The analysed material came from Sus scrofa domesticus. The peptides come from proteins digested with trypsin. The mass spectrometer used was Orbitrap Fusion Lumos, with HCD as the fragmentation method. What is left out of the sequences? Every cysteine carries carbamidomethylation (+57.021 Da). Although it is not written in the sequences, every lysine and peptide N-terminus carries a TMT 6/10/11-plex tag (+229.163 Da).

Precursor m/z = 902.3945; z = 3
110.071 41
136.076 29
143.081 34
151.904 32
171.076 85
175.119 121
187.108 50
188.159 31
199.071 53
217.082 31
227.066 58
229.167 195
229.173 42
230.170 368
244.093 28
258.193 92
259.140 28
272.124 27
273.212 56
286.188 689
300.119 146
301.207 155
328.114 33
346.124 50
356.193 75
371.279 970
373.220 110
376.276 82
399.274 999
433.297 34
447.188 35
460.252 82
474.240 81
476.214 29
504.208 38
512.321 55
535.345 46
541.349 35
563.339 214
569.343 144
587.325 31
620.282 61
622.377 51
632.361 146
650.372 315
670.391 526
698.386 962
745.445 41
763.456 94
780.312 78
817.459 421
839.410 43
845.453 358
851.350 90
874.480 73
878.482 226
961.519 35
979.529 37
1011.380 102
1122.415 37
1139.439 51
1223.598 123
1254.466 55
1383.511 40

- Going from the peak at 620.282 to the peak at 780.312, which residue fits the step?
  That is a gap of 160.030, so it matches cysteine (C) with carbamidomethylation (residue mass 160.031).

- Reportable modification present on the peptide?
  No modification to report.

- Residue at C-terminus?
  Residue: arginine (R).

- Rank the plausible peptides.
  AVYSIDTEDVEDQCACCSPTR, 0.99

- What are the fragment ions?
  230.170 = whole tag; 650.372 = b4; 878.482 = b6; 563.339 = b3; 301.207 = b1; 632.361 = b4-H2O; 1223.598 = b9; 175.119 = y1; 373.220 = y3; 1011.380 = y8; 763.456 = b5; 851.350 = y7; 460.252 = y4; 780.312 = y6; 356.193 = y3-NH3; 620.282 = y5; 273.212 = a1; 1254.466 = y10; 1139.439 = y9; 622.377 = a4; 346.124 = DTE internal; 535.345 = a3; 745.445 = b5-H2O; 1383.511 = y11; 979.529 = b7; 1122.415 = y9-NH3; 961.519 = b7-H2O; 328.114 = DTE-H2O internal; 136.076 = Imm-Y; 259.140 = y2-NH3

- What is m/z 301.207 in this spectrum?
  m/z 301.207: b1, the first residue (A), charge 1+.